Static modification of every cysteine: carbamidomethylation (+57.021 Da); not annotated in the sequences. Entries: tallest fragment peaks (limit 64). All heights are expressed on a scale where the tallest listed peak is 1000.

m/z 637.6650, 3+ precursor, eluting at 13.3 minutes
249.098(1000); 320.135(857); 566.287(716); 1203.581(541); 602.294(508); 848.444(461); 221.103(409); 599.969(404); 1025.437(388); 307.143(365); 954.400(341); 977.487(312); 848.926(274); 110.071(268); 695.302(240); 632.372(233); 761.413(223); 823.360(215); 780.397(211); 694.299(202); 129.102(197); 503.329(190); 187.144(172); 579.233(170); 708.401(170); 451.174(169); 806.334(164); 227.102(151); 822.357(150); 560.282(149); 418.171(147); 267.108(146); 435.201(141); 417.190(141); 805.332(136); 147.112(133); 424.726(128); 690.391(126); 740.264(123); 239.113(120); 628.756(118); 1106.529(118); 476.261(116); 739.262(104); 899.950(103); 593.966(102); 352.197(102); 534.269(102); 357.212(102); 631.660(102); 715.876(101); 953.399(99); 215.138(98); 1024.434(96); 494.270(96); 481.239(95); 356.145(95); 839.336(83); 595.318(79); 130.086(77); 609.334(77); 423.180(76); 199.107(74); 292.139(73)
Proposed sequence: ITHEKVPEESEELRSK (99%)
PTMs: none
Intensity explained: 47%
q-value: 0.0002
Neutral mass: 1909.973 Da
Order not fixed by the main ion series: L13-S15
Ions assigned:
249.098(1000) ?; 320.135(857) ?; 566.287(716) y14+++; 1203.581(541) y10; 602.294(508) y10++; 848.444(461) y7; 221.103(409) ?; 599.969(404) y15+++; 1025.437(388) ?; 307.143(365) ?; 954.400(341) ?; 977.487(312) y8; 848.926(274) y14++; 110.071(268) imm. H; 695.302(240) ?; 632.372(233) y5; 761.413(223) y6; 823.360(215) ?; 780.397(211) y13++; 694.299(202) ?; 129.102(197) y1-H2O; 503.329(190) y4; 187.144(172) a2; 579.233(170) ?; 708.401(170) b6; 451.174(169) ?; 806.334(164) ?; 227.102(151) ?; 822.357(150) ?; 560.282(149) ?; 418.171(147) ?; 267.108(146) ?; 435.201(141) ?; 417.190(141) ?; 805.332(136) ?; 147.112(133) y1; 424.726(128) y7++; 690.391(126) b6-H2O; 740.264(123) ?; 239.113(120) ?; 628.756(118) ?; 1106.529(118) y9; 476.261(116) ?; 739.262(104) ?; 899.950(103) ?; 593.966(102) ?; 352.197(102) b3; 534.269(102) ?; 357.212(102) int. EKV; 631.660(102) p-H2O+++; 715.876(101) y12++; 953.399(99) ?; 215.138(98) b2; 1024.434(96) ?; 494.270(96) int. HEKV; 481.239(95) b4; 356.145(95) int. PEE; 839.336(83) ?; 595.318(79) ?; 130.086(77) y1-NH3; 609.334(77) b5; 423.180(76) ?; 199.107(74) ?; 292.139(73) ?

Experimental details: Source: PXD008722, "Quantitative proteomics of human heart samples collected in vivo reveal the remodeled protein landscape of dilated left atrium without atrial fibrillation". Sample from Homo sapiens. Experimental condition: material: right atrium biopsy; clinical group: mitral valve regurgitation; fraction: 11. Enzyme: trypsin. Note that the data were acquired on Q Exactive with HCD fragmentation.